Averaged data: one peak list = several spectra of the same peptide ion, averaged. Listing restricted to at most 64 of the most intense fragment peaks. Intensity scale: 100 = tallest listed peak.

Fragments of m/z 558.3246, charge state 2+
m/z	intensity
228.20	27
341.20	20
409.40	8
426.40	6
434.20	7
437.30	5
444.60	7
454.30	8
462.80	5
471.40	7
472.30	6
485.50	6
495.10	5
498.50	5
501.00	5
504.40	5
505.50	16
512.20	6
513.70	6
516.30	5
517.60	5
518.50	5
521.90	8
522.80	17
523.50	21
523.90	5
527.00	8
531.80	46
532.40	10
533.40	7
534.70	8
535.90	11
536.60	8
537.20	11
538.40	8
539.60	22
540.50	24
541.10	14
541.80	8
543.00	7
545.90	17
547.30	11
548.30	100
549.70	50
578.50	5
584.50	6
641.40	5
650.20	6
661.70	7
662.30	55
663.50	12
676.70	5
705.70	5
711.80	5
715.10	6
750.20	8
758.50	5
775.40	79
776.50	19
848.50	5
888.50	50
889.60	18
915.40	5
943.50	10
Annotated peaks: [(228.20, "b2"), (341.20, "b3"), (434.20, "y4"), (437.30, "b4-NH3"), (454.30, "b4"), (548.30, "y5"), (549.70, "prec-H2O++"), (662.30, "y6"), (775.40, "y7"), (776.50, "y7 isotope"), (888.50, "y8"), (889.60, "y8 isotope")]
Top candidate: LNILNNSLSK [confident]
Elemental formula: C48H86N14O16
Theoretical neutral mass: 1114.6346 Da
Explained intensity: 48%
Backbone bonds with an ion: 5 of 9
Source protein: Myosin-51 (myo51, O74805)
Position in protein: 936-945
Order not fixed by the main ion series: L1-N2, S7-K10

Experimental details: The sample was obtained from Schizosaccharomyces pombe. Fragmentation = CID. Fragments were measured at unit resolution, so match them within 0.5 m/z.